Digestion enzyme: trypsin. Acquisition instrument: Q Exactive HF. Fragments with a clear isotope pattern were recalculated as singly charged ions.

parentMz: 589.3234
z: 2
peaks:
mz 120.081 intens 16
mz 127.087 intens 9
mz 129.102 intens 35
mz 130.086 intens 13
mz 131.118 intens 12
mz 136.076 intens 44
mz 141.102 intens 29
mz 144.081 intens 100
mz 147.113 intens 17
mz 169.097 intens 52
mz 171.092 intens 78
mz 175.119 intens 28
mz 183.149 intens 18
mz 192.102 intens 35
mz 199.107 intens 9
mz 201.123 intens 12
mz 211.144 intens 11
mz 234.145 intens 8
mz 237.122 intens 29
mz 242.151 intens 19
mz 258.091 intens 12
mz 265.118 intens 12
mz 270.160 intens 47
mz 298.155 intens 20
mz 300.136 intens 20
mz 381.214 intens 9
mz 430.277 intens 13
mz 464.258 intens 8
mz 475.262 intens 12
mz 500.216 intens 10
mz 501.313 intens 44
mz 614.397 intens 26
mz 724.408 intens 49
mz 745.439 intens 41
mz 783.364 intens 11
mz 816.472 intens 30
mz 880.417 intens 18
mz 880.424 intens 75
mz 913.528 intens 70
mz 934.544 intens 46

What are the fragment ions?
y1 at 175.119; y4 at 430.277; y5 at 501.313; y6 at 614.397; y7 at 745.439; y8 at 816.472; y9 at 913.528; b2 at 265.118; a2 at 237.122; int(PAM) at 300.136; immonium Y at 136.076

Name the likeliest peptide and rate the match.
YTPAMIAALAR [99%]

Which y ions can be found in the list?
y1, y4, y5, y6, y7, y8 and y9.

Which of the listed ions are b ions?
b2.

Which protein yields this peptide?
Subtilisin-like protease (LOC100833972, A0A0Q3RMQ7), residues 637 to 647.

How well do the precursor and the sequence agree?
The m/z should be 589.3235 in theory, so the error is -0.2 ppm.